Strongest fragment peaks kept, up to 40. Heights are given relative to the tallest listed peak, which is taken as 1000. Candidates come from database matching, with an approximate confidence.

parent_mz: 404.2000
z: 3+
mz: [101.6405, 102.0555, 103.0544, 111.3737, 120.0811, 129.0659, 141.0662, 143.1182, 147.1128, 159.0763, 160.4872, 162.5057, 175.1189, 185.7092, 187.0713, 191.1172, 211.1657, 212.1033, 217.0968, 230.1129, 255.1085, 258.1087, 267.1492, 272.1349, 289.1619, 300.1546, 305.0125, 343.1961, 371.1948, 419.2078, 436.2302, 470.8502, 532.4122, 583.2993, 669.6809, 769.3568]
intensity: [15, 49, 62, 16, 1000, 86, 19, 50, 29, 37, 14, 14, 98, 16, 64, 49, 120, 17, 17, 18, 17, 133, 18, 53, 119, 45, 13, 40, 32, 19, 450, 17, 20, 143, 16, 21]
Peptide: AGEIADAFFNR
How sure: 99%
Modifications: none
Elemental formula: C54H79N15O17
Explained intensity: 82%
Bond coverage: 8 of 10
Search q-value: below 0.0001
Taxon: Bacillus subtilis
Neutral mass: 1209.578 Da
Order not fixed by the main ion series: A1-G2, D6-A7
Fragment matches: 120.0811 imm. F; 436.2302 y3; 583.2993 y4; 258.1087 b3; 289.1619 y2; 175.1189 y1; 129.0659 b2; 187.0713 int(GE); 272.1349 y2-NH3; 102.0555 imm. E; 300.1546 int(GEI); 343.1961 a4; 159.0763 int(GE-CO); 371.1948 b4; 769.3568 y6; 419.2078 y3-NH3; 230.1129 a3

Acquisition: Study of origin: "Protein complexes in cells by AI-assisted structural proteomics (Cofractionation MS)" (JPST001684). The biological material was derived from Bacillus subtilis subsp. subtilis str. 168. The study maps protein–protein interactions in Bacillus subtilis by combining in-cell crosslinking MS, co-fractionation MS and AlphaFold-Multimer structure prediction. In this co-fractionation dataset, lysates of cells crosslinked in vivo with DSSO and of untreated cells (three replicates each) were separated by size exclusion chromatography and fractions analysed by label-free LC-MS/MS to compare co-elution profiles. The sample: strain: 168. Proteins were subjected to digestion with trypsin. Note that the instrument was Q Exactive.